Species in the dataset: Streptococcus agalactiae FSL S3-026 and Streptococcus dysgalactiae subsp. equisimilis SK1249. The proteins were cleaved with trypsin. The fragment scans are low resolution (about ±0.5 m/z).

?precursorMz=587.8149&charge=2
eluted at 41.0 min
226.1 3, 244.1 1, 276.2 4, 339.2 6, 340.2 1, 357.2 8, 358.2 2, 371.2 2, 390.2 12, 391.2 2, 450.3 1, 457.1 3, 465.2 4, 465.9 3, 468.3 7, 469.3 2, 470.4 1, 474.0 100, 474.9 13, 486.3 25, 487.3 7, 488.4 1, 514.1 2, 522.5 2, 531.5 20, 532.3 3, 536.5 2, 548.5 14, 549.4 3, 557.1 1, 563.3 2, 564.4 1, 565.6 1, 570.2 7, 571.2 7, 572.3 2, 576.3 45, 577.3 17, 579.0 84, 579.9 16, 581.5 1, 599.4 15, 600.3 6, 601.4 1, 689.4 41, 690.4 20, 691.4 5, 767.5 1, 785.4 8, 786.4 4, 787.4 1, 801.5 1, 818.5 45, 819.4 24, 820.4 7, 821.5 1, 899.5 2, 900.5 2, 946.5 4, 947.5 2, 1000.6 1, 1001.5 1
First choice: LDKEIWNTR
ID confidence: firm
Calculated mass: 1173.6142 Da
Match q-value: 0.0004
Stretches of unproven order: none
Labelled peaks: {"276.2": "y2", "390.2": "y3", "576.3": "y4", "689.4": "y5", "818.5": "y6", "946.5": "y7", "474.0": "y7^2+", "531.5": "y8^2+", "357.2": "b3", "486.3": "b4", "599.4": "b5", "785.4": "b6", "899.5": "b7", "1000.6": "b8", "339.2": "b3-H2O", "468.3": "b4-H2O", "579.0": "prec-H2O^2+", "358.2": "b3 13C", "391.2": "y3 13C", "487.3": "b4 13C", "577.3": "y4 13C", "600.3": "b5 13C", "690.4": "y5 13C", "786.4": "b6 13C", "819.4": "y6 13C", "900.5": "b7 13C", "947.5": "y7 13C", "1001.5": "b8 13C"}